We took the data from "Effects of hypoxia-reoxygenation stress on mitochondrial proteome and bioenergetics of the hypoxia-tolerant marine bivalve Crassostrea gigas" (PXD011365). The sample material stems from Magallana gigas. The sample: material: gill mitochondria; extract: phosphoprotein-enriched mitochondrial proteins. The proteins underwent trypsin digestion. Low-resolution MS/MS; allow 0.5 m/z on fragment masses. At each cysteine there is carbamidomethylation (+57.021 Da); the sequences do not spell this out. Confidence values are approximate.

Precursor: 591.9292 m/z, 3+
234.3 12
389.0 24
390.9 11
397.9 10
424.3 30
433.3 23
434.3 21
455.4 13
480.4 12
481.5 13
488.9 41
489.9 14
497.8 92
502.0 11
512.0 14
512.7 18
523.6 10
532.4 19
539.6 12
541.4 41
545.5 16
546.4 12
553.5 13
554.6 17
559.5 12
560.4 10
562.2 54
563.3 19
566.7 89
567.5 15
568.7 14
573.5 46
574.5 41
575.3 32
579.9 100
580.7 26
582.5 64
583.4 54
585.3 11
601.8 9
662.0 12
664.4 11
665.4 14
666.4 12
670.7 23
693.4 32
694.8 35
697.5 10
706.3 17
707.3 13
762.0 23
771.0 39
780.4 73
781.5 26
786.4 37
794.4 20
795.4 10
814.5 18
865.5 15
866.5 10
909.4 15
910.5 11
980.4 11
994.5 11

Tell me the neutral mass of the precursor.
Computed: 1772.766 Da. Method: (m/z − 1.00728) × 3.

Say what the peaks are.
b8++ = 497.8; y7 = 780.4; y5 = 562.2; b8-H2O++ = 488.9; b9++ = 541.4; b13++ = 771.0; y6 = 693.4; y7 13C = 781.5; b7++ = 433.3; b13-H2O++ = 762.0; b11++ = 670.7; b6 = 794.4; y5 13C = 563.3; b9-H2O++ = 532.4; b14++ = 814.5; b12++ = 706.3; y8 = 909.4; b7 = 865.5; y8++ = 455.4; y2 = 234.3; y7++ = 390.9; y9 = 980.4; b8 = 994.5; y8 13C = 910.5; b6 13C = 795.4; b7 13C = 866.5; b6++ = 397.9

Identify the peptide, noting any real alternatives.
TYHTYQAESMQAESK
P(correct): 99%

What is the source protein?
SLIT-ROBO Rho GTPase-activating protein 1 (CGI_10021472, K1Q0J3), residues 210 to 224.